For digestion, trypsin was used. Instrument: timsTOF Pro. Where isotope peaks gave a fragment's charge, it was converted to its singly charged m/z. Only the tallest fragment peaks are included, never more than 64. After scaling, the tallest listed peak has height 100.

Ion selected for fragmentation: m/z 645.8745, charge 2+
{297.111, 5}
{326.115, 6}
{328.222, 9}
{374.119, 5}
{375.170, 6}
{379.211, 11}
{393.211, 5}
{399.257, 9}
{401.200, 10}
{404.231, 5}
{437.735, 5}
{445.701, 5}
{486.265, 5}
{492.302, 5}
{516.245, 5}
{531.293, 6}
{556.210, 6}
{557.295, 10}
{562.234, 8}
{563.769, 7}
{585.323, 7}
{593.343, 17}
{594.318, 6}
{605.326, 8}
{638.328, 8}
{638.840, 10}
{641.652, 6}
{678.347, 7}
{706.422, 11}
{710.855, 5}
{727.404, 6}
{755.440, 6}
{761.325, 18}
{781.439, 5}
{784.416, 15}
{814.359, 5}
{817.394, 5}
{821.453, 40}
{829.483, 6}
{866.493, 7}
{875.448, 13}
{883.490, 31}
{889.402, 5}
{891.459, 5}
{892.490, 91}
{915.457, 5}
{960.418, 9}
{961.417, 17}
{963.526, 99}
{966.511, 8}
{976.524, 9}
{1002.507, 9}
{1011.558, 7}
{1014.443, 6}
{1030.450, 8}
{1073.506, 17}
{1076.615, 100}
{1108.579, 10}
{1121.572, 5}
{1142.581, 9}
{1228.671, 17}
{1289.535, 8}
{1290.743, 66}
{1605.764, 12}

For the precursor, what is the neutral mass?
(m/z − 1.00728) × 2 = 1289.734 Da.

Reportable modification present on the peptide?
Yes, the peptide has hydroxyisobutyrylation on K8.

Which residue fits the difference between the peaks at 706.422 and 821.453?
They sit 115.031 apart, and that matches aspartate (D) (residue mass 115.027).

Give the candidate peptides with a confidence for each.
TLLAADLK(hib)GFR (good)

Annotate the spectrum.
379.211 -> y3, 593.343 -> y4, 706.422 -> y5, 821.453 -> y6, 892.490 -> y7, 963.526 -> y8, 1076.615 -> y9, 328.222 -> b3, 399.257 -> b4, 585.323 -> b6, 875.448 -> y7-NH3, 437.735 -> y7-H2O(2+), 1290.743 -> p